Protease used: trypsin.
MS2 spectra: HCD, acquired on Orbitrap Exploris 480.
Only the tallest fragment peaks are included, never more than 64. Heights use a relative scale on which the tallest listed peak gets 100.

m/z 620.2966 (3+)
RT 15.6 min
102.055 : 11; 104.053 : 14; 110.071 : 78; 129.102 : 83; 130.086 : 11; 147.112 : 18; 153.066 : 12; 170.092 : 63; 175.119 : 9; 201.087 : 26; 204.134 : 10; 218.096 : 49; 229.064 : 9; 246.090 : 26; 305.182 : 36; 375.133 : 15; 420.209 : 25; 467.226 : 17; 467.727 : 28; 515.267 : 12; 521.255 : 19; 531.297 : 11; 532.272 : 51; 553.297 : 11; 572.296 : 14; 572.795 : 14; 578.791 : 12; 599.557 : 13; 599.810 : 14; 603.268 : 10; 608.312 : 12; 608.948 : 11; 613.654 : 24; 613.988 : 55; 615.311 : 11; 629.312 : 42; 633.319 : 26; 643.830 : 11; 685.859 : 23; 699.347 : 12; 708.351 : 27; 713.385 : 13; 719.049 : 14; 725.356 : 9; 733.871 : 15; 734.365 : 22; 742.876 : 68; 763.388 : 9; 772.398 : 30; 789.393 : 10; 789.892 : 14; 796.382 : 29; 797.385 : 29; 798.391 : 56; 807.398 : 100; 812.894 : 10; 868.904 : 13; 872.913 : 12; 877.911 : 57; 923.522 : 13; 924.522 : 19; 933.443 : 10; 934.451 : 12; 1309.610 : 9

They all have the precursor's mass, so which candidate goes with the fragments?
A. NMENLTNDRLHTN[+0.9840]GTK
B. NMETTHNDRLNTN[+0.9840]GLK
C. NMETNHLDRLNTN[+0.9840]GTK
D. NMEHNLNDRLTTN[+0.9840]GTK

Best fit: A
b and y ion matches: 12 for A, 6 for B, 9 for C and 9 for D.

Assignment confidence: 99%
Identified fragments:
102.055 → imm E
104.053 → imm M
110.071 → imm H
129.102 → y1-H2O
130.086 → y1-NH3
147.112 → y1
218.096 → a2
229.064 → b2-NH3
246.090 → b2
305.182 → y3
375.133 → b3
420.209 → y4
467.226 → internal-LHTN[+0.9840]
521.255 → y5
578.791 → y10^2
629.312 → y11^2
685.859 → y12^2
733.871 → y13-H2O^2
734.365 → y13-NH3^2
742.876 → y13^2
798.391 → y14-H2O^2
807.398 → y14^2
872.913 → y15^2